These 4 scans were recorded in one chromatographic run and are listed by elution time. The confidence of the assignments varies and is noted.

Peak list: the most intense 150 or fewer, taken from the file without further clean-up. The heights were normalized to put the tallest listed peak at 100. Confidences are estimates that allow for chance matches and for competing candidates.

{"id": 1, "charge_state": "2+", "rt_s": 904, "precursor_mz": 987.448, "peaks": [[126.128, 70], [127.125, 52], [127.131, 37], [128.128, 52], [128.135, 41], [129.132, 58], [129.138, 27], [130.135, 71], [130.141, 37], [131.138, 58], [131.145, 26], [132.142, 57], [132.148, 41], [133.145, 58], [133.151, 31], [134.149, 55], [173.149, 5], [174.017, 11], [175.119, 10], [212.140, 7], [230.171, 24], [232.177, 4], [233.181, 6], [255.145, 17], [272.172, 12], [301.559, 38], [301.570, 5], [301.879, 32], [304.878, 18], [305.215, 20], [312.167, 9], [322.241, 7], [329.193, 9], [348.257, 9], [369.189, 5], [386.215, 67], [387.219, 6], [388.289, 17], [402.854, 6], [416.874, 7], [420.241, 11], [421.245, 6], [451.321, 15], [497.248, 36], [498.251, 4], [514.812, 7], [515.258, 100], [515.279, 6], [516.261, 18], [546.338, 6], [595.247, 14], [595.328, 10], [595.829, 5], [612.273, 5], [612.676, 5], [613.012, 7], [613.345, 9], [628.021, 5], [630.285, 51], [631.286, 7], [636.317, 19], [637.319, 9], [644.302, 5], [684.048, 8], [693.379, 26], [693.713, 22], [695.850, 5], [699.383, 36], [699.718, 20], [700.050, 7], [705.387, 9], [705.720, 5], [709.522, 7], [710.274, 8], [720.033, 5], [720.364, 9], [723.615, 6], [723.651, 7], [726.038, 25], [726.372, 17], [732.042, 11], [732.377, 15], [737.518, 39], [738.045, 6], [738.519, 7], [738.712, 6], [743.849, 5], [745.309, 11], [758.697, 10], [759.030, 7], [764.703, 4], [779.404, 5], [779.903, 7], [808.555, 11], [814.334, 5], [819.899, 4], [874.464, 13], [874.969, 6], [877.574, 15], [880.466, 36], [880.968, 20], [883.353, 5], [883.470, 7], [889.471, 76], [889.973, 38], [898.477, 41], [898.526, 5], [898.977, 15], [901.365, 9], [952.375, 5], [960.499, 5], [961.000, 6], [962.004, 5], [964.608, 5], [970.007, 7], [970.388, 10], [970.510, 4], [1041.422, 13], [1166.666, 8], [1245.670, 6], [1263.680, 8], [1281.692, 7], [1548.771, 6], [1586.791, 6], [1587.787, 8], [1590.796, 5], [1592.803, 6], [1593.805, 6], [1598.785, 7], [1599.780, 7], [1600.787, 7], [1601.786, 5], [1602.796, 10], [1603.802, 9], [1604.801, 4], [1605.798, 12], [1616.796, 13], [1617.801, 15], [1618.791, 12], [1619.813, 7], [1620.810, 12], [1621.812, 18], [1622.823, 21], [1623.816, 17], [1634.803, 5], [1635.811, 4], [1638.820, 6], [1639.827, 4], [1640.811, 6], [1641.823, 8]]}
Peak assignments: 175.119 y1 +R, 272.172 y2 +P, 329.193 y3 +G, 386.215 y4 +G, 515.258 y5 +E, 630.285 y6 +D, 745.309 y7 +D, 737.518 b1 +[TMTpro]-K[TMTpro], 808.555 b2 +A, 255.145 y2-NH3, 312.167 y3-NH3, 369.189 y4-NH3, 497.248 y5-H2O, 612.273 y6-H2O, 814.334 y8-H3PO4, 901.365 y9-H3PO4, 877.574 b3-H3PO4, 964.608 b4-H3PO4, 709.522 a1, 305.215 cleaved tag, 126.128 tag reporter, 127.125 tag reporter, 127.131 tag reporter, 128.128 tag reporter, 128.135 tag reporter, 129.132 tag reporter, 129.138 tag reporter, 130.135 tag reporter, 130.141 tag reporter, 131.138 tag reporter, 131.145 tag reporter, 132.142 tag reporter, 132.148 tag reporter, 133.145 tag reporter, 133.151 tag reporter, 134.149 tag reporter, 387.219 y4 13C, 498.251 y5-H2O 13C, 516.261 y5 13C, 631.286 y6 13C, 738.519 b1 13C
ID: [TMTpro]-K[TMTpro]AS[Phospho]SS[Phospho]DDEGGPR
Chance of being right: 95%
Could also be: none
PTMs: a TMTpro tag on the N-terminus, a TMTpro tag on K1, phosphorylation on S3 and phosphorylation on S5
Calculated monoisotopic mass: 1972.8790 Da

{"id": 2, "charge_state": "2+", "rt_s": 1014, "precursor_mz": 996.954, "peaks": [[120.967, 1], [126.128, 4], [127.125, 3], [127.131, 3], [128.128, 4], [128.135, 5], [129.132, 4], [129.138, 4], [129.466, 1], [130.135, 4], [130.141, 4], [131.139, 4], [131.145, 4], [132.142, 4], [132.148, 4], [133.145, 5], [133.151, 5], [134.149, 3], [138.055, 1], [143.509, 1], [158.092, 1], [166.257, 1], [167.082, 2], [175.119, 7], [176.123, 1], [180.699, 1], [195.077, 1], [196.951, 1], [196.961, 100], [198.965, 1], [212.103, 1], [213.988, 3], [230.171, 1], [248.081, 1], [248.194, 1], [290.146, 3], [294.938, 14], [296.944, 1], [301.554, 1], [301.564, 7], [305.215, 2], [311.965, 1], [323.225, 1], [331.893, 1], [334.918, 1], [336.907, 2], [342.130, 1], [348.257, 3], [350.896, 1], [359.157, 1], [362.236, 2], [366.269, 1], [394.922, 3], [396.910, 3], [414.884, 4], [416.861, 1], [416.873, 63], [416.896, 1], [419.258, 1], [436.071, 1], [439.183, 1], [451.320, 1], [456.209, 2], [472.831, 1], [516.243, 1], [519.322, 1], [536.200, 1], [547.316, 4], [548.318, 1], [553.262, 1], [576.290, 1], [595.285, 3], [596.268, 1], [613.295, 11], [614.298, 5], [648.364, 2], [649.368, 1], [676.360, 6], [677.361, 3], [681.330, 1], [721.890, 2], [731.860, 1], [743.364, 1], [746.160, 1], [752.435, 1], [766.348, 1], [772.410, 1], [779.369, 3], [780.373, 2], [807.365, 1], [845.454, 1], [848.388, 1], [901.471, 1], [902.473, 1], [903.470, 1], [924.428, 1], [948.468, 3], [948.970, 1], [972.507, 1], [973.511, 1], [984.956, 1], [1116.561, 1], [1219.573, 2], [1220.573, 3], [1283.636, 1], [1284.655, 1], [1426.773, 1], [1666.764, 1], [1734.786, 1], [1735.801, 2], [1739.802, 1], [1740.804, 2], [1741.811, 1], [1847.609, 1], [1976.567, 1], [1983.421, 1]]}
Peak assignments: 175.119 y1 +R, 290.146 y2 +D, 516.243 y4 +PE, 613.295 y5 +P, 362.236 b1 +[TMTpro]-G, 419.258 b2 +G, 547.316 b3 +Q, 676.360 b4 +E, 901.471 b7 +PAG, 972.507 b8 +A, 1116.561 b10 +GS, 158.092 y1-NH3, 595.285 y5-H2O, 596.268 y5-NH3, 779.369 y7-H3PO4, 1219.573 y13-H3PO4, 519.322 a3, 648.364 a4, 305.215 cleaved tag, 126.128 tag reporter, 127.125 tag reporter, 127.131 tag reporter, 128.128 tag reporter, 128.135 tag reporter, 129.132 tag reporter, 129.138 tag reporter, 130.135 tag reporter, 130.141 tag reporter, 131.139 tag reporter, 131.145 tag reporter, 132.142 tag reporter, 132.148 tag reporter, 133.145 tag reporter, 133.151 tag reporter, 134.149 tag reporter, 176.123 y1 13C, 548.318 b3 13C, 614.298 y5 13C, 649.368 a4 13C, 677.361 b4 13C, 780.373 y7-H3PO4 13C, 902.473 b7 13C, 903.470 b7 13C2, 973.511 b8 13C
ID: [TMTpro]-GGQEPAGAGSPS[Phospho]PPEDR
Chance of being right: 70%
Could also be: [TMTpro]-GGQEPAGAGS[Phospho]PSPPEDR - 30%
The site of the modification is ambiguous.

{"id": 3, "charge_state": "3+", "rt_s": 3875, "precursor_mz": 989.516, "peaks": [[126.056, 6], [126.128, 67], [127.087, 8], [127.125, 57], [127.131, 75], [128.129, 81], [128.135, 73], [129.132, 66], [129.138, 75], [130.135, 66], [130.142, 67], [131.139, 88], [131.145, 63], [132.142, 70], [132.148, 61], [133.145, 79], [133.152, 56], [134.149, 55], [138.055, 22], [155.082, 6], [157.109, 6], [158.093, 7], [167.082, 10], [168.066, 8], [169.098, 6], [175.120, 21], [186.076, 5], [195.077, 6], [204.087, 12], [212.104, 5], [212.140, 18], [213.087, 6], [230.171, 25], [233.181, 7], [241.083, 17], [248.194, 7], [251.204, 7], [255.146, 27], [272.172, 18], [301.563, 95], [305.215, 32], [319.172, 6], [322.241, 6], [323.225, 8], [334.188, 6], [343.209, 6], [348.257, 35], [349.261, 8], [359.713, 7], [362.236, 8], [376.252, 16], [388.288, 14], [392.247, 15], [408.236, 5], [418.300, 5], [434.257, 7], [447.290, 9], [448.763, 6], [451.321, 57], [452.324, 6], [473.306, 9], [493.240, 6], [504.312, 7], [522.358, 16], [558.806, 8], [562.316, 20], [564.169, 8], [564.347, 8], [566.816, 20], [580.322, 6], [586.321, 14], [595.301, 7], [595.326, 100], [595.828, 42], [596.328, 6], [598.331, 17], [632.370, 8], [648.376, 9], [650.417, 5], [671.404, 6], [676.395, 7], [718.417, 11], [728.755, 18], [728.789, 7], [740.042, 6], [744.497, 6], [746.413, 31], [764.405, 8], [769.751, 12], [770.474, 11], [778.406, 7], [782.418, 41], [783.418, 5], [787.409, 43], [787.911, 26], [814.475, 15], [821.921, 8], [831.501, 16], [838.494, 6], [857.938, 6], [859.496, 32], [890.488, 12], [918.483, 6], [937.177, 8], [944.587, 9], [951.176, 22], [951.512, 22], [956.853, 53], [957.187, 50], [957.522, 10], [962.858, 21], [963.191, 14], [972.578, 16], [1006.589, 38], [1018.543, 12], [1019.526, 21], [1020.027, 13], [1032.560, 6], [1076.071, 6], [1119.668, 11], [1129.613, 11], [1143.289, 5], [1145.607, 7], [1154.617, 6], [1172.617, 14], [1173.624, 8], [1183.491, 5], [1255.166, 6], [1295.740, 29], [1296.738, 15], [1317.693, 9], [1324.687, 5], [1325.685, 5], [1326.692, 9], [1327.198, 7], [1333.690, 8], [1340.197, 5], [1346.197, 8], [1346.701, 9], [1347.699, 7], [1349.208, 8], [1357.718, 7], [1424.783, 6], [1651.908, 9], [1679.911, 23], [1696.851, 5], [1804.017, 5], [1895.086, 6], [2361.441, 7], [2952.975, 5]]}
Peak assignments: 175.120 y1 +R, 272.172 y2 +P, 343.209 y3 +A, 598.331 y6 +PGT, 782.418 y8 +PS, 566.816 y11++ +PPR, 595.326 y12++ +G, 787.409 y16++, 376.252 b1 +[TMTpro]-A, 447.290 b2 +A, 562.316 b3 +D, 718.417 b4 +R, 359.713 b4++, 831.501 b5 +L, 157.109 y1-H2O, 158.093 y1-NH3, 255.146 y2-NH3, 580.322 y6-H2O, 764.405 y8-H2O, 1018.543 y10-NH3, 1172.617 y12-NH3, 586.321 y12-H2O++, 778.406 y16-H2O++, 821.921 y17-H3PO4++, 1019.526 y21-H3PO4++, 1076.071 y22-H3PO4++, 814.475 b5-NH3, 1295.740 b10-H3PO4, 648.376 b10-H3PO4++, 1679.911 b14-H3PO4, 348.257 a1, 956.853 prec-H3PO4+++, 127.087 internal GP-CO, 155.082 internal GP, 169.098 internal AP, 212.104 internal PN, 408.236 internal GPPR, 305.215 cleaved tag, 126.128 tag reporter, 127.125 tag reporter, 127.131 tag reporter, 128.129 tag reporter, 128.135 tag reporter, 129.132 tag reporter, 129.138 tag reporter, 130.135 tag reporter, 130.142 tag reporter, 131.139 tag reporter, 131.145 tag reporter, 132.142 tag reporter, 132.148 tag reporter, 133.145 tag reporter, 133.152 tag reporter, 134.149 tag reporter, 349.261 a1 13C, 595.828 y12++ 13C, 596.328 y12++ 13C2, 783.418 y8 13C, 787.911 y16++ 13C, 957.187 prec-H3PO4+++ 13C, 957.522 prec-H3PO4+++ 13C2, 1020.027 y21-H3PO4++ 13C, 1173.624 y12-NH3 13C, 1296.738 b10-H3PO4 13C
ID: [TMTpro]-AADRLPNLAS[Phospho]PSAEGPPRPSPGTAPR
Chance of being right: 99%
Could also be: none
PTMs: a TMTpro tag on the N-terminus and phosphorylation on S10
Calculated monoisotopic mass: 2965.5096 Da
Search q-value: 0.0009
Likely co-fragmented peptide: [TMTpro]-GAAQNIIPASTGAAK[TMTpro], charge 2, m/z 989.58; its peaks: 451.321 y1, 504.312 b3, 522.358 y2, 632.370 b4, 650.417 y4, 746.413 b5, 838.494 y6, 859.496 b6, 972.578 b7, 1006.589 y8, 1119.668 y9

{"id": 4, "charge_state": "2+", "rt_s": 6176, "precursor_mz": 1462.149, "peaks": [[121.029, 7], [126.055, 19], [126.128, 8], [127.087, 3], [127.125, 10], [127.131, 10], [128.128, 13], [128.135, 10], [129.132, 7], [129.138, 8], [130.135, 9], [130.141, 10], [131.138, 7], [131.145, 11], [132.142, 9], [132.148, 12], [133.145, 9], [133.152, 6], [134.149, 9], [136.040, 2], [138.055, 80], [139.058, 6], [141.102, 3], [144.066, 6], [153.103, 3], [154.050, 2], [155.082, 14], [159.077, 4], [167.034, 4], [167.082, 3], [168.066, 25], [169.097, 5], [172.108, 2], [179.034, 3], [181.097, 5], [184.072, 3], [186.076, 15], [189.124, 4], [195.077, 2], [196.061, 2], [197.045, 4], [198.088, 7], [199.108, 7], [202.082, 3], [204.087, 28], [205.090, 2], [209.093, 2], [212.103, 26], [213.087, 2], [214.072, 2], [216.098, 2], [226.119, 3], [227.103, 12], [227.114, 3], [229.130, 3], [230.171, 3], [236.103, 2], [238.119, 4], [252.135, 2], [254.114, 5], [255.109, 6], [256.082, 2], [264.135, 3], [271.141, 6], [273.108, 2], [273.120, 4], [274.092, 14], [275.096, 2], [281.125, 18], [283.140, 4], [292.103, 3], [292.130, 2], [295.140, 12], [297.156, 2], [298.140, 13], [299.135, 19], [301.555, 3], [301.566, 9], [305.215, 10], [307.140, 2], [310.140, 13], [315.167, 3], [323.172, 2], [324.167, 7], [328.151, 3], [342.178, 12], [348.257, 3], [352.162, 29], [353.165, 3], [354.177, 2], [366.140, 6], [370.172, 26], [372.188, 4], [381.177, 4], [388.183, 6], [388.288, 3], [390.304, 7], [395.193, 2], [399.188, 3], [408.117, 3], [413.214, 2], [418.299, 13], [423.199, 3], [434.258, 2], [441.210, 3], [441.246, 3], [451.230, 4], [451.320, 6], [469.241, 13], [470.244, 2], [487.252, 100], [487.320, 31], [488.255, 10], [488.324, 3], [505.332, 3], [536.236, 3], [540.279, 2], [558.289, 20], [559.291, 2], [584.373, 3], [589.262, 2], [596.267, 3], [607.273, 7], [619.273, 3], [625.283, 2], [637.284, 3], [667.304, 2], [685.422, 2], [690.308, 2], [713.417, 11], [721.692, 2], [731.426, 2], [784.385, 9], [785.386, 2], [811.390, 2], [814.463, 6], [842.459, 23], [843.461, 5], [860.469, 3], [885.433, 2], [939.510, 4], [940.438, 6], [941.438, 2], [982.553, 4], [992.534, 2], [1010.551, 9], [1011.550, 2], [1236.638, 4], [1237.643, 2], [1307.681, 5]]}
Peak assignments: 189.124 y2 +AV, 487.252 y6, 558.289 y7 +A, 784.385 y9 +PE, 418.299 b1 +[TMTpro]-L, 811.390 b4 +S[Phospho]PE, 940.438 b5 +E, 315.167 y4-H2O, 372.188 y5-H2O, 469.241 y6-H2O, 540.279 y7-H2O, 487.320 b2-H3PO4, 584.373 b3-H3PO4, 713.417 b4-H3PO4, 842.459 b5-H3PO4, 939.510 b6-H3PO4, 1010.551 b7-H3PO4, 1236.638 b9-H3PO4, 1307.681 b10-H3PO4, 390.304 a1, 184.072 internal GGS-H2O, 198.088 internal GSA-H2O, 202.082 internal GGS, 212.103 internal PGG, 216.098 internal GSA, 226.119 internal APG, 273.120 internal GGSA, 283.140 internal APGG, 298.140 internal EPA, 299.135 internal PGGS, 310.140 internal PET-H2O, 328.151 internal PET, 370.172 internal PGGSA, 395.193 internal EPAP, 399.188 internal APET, 408.117 internal PET[Phospho], 625.283 internal PEAPET, 305.215 cleaved tag, 126.128 tag reporter, 127.125 tag reporter, 127.131 tag reporter, 128.128 tag reporter, 128.135 tag reporter, 129.132 tag reporter, 129.138 tag reporter, 130.135 tag reporter, 130.141 tag reporter, 131.138 tag reporter, 131.145 tag reporter, 132.142 tag reporter, 132.148 tag reporter, 133.145 tag reporter, 133.152 tag reporter, 134.149 tag reporter, 470.244 y6-H2O 13C, 488.255 y6 13C, 488.324 b2-H3PO4 13C, 559.291 y7 13C, 785.386 y9 13C, 843.461 b5-H3PO4 13C, 941.438 b5 13C, 1011.550 b7-H3PO4 13C, 1237.643 b9-H3PO4 13C
ID: [TMTpro]-LS[Phospho]PEEPAPEAPETPET[Phospho]PEAPGGSAV
Chance of being right: 55%
Could also be: [TMTpro]-LS[Phospho]PEEPAPEAPET[Phospho]PETPEAPGGSAV - 40%
The site of the modification is ambiguous.

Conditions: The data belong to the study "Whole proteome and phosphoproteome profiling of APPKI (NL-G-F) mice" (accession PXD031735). Sampled organism(s): Mus musculus. Brains lysed, digested, labeled with 16 TMT tags and pooled; basic pH RP fractionation, 95% phosphopeptide enrichment and 5% whole proteome; nano-LC 2.5 h (proteome) or 4 h (phospho) gradient on Q Exactive HF. Experimental condition: material: brain. The peptides come from proteins digested with trypsin. Precursors were fragmented using HCD; instrument: Q Exactive HF.